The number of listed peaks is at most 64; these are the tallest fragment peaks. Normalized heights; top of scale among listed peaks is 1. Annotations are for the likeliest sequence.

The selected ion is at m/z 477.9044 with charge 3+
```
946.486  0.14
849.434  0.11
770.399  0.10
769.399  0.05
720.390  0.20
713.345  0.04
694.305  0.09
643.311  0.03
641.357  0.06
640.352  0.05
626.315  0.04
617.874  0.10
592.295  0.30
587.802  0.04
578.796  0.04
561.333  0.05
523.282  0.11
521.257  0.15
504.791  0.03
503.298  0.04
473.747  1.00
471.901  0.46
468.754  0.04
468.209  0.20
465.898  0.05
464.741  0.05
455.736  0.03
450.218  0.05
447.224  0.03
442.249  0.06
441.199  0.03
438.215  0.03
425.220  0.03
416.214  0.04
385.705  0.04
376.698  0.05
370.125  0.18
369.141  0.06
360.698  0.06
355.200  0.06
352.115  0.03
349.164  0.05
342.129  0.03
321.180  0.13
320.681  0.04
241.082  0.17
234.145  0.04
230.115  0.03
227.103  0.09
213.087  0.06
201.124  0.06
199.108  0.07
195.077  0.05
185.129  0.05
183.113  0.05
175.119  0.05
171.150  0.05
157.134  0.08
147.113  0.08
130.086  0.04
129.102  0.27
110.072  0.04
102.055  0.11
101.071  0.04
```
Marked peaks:
a1	101.071
imm. E	102.055
y1-H2O	129.102
y1-NH3	130.086
y1	147.113
PE-CO internal	199.108
PE internal	227.103
a2	230.115
y2	234.145
b2-NH3	241.082
y3	321.180
PEK internal	355.200
y7(2+)	360.698
b3-H2O	369.141
b3-NH3	370.125
y8-H2O(2+)	416.214
y8(2+)	425.220
b8-H2O(2+)	447.224
y4	450.218
y9-H2O(2+)	464.741
b4-H2O	468.209
precursor-H2O(3+)	471.901
y9(2+)	473.747
y5	521.257
y10(2+)	523.282
y11-H2O(2+)	578.796
y11(2+)	587.802
y6	592.295
PEKAAE internal	626.315
b6-H2O	694.305
y7	720.390
y8	849.434
y9	946.486
Likeliest peptide: QEEVPEKAAESSK [0.99]
Mass error: +1.7 ppm; Bond coverage: 11 of 12; Protein match: Probable transcription termination protein NusA (nusA, Q6LXI5); Residues: 153-165; Species: Methanococcus maripaludis; Measured neutral mass: 1430.691 Da

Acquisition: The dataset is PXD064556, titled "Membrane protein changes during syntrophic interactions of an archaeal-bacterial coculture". The study covers Nitratidesulfovibrio vulgaris str. Hildenborough and Methanococcus maripaludis S2. Experimental condition: treatment: monoculture; material: whole cells; medium: CCMA medium, anaerobic, 37 °C; time: stationary phase. enzyme=trypsin. The peptide ions were fragmented by HCD; the mass spectrometer was Orbitrap Exploris 480.